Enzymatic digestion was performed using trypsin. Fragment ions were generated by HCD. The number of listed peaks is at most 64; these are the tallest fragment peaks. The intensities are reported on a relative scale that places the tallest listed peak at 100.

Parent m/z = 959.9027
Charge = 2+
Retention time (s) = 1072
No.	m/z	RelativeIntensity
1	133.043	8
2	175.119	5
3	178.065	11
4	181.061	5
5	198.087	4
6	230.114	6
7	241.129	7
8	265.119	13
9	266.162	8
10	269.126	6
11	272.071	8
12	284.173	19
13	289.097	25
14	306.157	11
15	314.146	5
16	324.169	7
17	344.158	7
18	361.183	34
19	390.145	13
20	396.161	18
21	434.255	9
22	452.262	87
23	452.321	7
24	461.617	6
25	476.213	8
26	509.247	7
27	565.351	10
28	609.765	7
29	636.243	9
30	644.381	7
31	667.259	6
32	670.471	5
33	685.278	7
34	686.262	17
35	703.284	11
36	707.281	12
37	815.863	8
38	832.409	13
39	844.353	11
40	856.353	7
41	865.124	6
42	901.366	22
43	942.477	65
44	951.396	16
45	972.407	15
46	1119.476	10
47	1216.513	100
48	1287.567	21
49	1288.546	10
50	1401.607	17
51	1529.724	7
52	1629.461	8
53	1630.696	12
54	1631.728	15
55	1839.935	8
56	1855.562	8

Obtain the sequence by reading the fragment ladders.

Precursor: m/z 959.9027; charge: 2+; neutral mass: 1917.791 Da.

From a start of water plus a proton (19.018), the y ions read from the C-terminal end:
y1 175.119: +156.101 = R
y 361.183: +186.064 = a gap that fits W, or A + D, or E + G (order open)
y 476.213: +115.030 = D
y 636.243: +160.030 = C(+57.02)
y 707.281: +71.038 = A
y 844.353: +137.072 = H
y 901.366: +57.013 = G
y 972.407: +71.041 = A
y 1119.476: +147.069 = F
y 1216.513: +97.037 = P
y 1287.567: +71.054 = A
y 1401.607: +114.040 = N
y 1630.696: +229.089 = a gap that fits D + N, or Q + T (order open)
Gap from the last y ion to MH+: 288.10 = a gap that fits C(+57.02) + Q (order open)

Beginning at a proton (1.007), read the b ions from the N-terminus:
b2 289.097: +288.090 = a gap that fits C(+57.02) + Q (order open)
b3 390.145: +101.048 = T
b 703.284: +313.139 = residues left unassigned

Between the cleavages of b 390.145 and y 1401.607, by the precursor mass: 128.05 = Q

What the steps support is {288.090}TQNAPFAGHAC(cam)D{186.064}R; they leave the rest open.

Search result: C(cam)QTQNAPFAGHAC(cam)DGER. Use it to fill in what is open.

288.090: C(cam)Q, 288.089 by calculation
186.064: GE, 186.064 by calculation
Whole peptide: calculated 1917.785 Da, measured 1917.791.

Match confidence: secure, 99%
Annotated peaks:
y11 1216.51
y3 361.18
b2 289.10
y8 901.37
y12 1287.57
b6-NH3 686.26
y13 1401.61
parent-NH3^2 951.40
y9 972.41
b3 390.15
y6 707.28
y15 1630.70
y7 844.35
b6 703.28
y10 1119.48
y5 636.24
b2-NH3 272.07
y15^2 815.86
y4 476.21
a1 133.04
y3-NH3 344.16
b6-H2O 685.28
int(QT) 230.11
int(QNA) 314.15
y1 175.12